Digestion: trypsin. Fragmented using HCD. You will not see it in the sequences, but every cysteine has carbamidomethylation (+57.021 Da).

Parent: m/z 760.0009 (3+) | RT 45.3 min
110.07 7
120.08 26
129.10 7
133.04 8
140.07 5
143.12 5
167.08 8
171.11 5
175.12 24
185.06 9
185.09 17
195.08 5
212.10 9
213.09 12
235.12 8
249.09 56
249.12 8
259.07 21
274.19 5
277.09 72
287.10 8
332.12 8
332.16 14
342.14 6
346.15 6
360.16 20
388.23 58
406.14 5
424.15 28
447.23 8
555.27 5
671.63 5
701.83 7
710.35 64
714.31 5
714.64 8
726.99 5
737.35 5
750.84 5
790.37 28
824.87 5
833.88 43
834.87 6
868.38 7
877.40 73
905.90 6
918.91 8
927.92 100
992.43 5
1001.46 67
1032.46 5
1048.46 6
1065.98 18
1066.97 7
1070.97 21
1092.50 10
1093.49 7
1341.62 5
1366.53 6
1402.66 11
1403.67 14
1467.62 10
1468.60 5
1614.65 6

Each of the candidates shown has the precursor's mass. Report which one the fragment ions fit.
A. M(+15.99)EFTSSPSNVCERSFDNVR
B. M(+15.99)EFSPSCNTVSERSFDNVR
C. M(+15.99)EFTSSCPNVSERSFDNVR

Best fit: C

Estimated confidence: 0.99
Fragment assignments:
y1 +R	175.12
y2 +V	274.19
y3 +N	388.23
y6 +SFD	737.35
y7^2+ +R	447.23
y9^2+ +SE	555.27
y12^2+ +PNV	710.35
y13^2+ +C	790.37
y14^2+ +S	833.88
y15^2+ +S	877.40
y16^2+ +T	927.92
y17^2+ +F	1001.46
y18^2+ +E	1065.98
b2 +M(+15.99)E	277.09
b3 +F	424.15
y9-NH3	1092.50
y12-NH3	1402.66
y12-NH3^2+	701.83
b2-CH4SO	213.09
b2-H2O	259.07
b3-CH4SO	360.16
b3-H2O	406.14
a2	249.09
internal PN	212.10
internal FT	249.12
imm(F)	120.08
imm(C(cam))	133.04
y12-NH3 isotope	1403.67